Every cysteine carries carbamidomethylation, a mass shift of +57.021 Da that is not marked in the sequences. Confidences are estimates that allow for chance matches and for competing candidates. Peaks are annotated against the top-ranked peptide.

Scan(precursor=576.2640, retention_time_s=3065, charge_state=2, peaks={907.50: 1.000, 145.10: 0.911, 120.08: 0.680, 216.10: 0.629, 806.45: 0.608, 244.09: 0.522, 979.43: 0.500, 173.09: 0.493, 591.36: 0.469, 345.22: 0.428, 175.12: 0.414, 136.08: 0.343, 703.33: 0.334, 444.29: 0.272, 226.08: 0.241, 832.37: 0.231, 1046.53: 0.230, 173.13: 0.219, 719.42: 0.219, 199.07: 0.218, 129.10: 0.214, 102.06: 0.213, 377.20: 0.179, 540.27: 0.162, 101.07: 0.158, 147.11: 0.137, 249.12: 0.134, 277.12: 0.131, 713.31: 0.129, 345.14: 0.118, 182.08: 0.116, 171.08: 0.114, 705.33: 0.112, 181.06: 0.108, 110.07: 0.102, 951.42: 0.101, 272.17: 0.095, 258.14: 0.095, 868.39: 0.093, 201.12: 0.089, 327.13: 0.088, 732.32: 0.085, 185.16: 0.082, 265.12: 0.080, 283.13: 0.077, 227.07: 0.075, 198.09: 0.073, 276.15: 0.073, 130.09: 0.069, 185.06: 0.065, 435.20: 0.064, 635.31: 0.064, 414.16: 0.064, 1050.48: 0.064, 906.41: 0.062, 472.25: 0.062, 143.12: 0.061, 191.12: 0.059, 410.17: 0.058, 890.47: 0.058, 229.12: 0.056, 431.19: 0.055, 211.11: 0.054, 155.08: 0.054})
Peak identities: Imm-E 102.06, Imm-F 120.08, y1-H2O+ 129.10, y1-NH3+ 130.09, Imm-Y 136.08, a2+ 145.10, y1+ 147.11, b2-H2O+ 155.08, b2+ 173.09, y2-H2O+ 258.14, y2+ 276.15, y3+ 377.20, b4-H2O+ 431.19, y4+ 540.27, y5+ 703.33, y6+ 832.37, y7+ 979.43, y8+ 1050.48
Proposed peptide: TAFEYYTEK
Match confidence: very high
Elemental formula: C54H74N10O18; Calculated monoisotopic mass: 1150.5183 Da; Explained intensity: 37%; Protein match: Pectate lyase (AXG93_4012s1250, A0A176VJU7); Stretches of unproven order: none
Likely co-fragmented peptide: NETSQFVGIR, 2+, precursor 575.80. Ions: y1+ 175.12, b2+ 244.09, b3+ 345.14, y3+ 345.22, y4+ 444.29, y5+ 591.36, y6+ 719.42, y7+ 806.45, y8+ 907.50

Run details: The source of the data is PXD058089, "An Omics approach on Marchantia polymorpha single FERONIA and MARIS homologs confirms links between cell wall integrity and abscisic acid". Origin (species): Marchantia polymorpha. The sample: run type: fraction series; material: thallus with rhizoids; pooled conditions: Tak-1, Tak-2, Mpfer-1, Mpmri-1; extract: strong cation exchange fractionation; fraction: SCX fraction 7. Digestion: trypsin. Acquired on Q Exactive Plus with HCD.